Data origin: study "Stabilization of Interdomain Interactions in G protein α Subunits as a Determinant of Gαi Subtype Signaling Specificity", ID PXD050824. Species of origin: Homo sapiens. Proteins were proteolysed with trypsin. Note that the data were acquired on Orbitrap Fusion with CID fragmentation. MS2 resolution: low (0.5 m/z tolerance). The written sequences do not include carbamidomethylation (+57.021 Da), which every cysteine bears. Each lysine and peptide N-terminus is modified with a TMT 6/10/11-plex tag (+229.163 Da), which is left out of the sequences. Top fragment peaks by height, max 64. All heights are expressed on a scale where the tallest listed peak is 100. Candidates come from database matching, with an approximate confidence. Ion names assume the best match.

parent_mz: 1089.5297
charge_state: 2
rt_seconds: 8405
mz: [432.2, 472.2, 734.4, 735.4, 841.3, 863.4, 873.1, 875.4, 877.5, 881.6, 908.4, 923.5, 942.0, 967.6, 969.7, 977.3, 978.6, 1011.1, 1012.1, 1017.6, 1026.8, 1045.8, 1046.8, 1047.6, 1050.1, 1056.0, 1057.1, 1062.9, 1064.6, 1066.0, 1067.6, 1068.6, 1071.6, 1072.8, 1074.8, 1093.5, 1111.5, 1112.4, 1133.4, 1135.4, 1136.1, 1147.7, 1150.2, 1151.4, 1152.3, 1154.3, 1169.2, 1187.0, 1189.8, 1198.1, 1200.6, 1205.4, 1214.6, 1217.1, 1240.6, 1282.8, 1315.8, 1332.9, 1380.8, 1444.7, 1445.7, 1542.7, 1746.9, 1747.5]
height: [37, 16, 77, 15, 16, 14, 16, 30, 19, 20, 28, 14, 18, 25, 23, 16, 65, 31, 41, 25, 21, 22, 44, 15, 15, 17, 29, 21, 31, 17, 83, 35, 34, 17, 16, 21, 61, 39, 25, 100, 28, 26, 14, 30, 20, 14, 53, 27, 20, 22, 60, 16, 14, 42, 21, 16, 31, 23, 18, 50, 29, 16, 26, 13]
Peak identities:
734.4,b4
978.6,b6
1200.6,y11
1444.7,y13
432.2,y3
1315.8,y12
1445.7,y13 isotope
1746.9,b14
1093.5,b7
1542.7,b12-H2O or y14-NH3
472.2,b2
735.4,b4 isotope
863.4,b5
Match: IEFDEDDGPITVADAWR (confidence 0.90)
Theoretical neutral mass: 2177.0480 Da | Measured neutral mass: 2177.045 Da | Order not shown by the fragments: I1-E2, F3-D4, G8-D14, A15-R17